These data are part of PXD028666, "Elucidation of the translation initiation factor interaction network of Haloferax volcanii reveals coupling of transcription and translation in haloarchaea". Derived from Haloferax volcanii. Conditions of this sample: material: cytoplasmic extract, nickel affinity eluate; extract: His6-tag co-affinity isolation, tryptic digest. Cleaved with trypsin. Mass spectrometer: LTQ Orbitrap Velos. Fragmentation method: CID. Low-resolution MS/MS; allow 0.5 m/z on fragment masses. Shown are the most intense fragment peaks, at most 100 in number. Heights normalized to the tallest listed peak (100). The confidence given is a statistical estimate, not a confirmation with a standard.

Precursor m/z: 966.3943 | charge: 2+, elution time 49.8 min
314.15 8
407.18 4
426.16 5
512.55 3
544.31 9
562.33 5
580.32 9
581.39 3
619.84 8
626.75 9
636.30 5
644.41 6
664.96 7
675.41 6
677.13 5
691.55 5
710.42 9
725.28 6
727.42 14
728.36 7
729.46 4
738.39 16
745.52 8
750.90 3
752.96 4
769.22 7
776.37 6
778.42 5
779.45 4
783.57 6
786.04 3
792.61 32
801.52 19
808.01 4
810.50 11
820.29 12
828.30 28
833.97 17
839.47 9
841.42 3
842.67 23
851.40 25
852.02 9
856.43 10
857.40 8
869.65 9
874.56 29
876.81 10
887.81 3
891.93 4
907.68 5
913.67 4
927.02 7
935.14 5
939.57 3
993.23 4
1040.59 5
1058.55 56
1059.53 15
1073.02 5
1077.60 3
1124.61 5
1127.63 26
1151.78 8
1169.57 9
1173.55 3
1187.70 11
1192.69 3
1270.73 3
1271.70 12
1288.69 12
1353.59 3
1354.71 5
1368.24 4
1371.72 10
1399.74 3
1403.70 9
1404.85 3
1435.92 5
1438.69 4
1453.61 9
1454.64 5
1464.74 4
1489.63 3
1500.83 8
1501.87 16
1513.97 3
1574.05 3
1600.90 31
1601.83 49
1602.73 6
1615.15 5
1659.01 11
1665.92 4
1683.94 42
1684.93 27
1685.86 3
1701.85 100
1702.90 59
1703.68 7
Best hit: SNEPTDTEPTHDEFTPD (confidence 99%)
PTMs: none
Molecular formula: C80H114N20O36
Calculated monoisotopic mass: 1930.7705 Da
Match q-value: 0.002
Measured neutral mass: 1930.774 Da
Explained peaks:
m/z 1058.55: y9
m/z 1187.70: y10
m/z 1288.69: y11
m/z 1403.70: y12
m/z 752.96: y13 2+
m/z 1601.83: y14
m/z 644.41: b6
m/z 745.52: b7
m/z 874.56: b8
m/z 1453.61: b13
m/z 1600.90: b14
m/z 1701.85: b15
m/z 851.40: b15 2+
m/z 1040.59: y9-H2O
m/z 1169.57: y10-H2O
m/z 1270.73: y11-H2O
m/z 727.42: b7-H2O
m/z 856.43: b8-H2O
m/z 1192.69: b11-NH3
m/z 314.15: b3-NH3 or y3-H2O
m/z 1059.53: y9 13C
m/z 1404.85: y12 13C
m/z 1454.64: b13 13C
m/z 1602.73: y14 13C
m/z 1702.90: b15 13C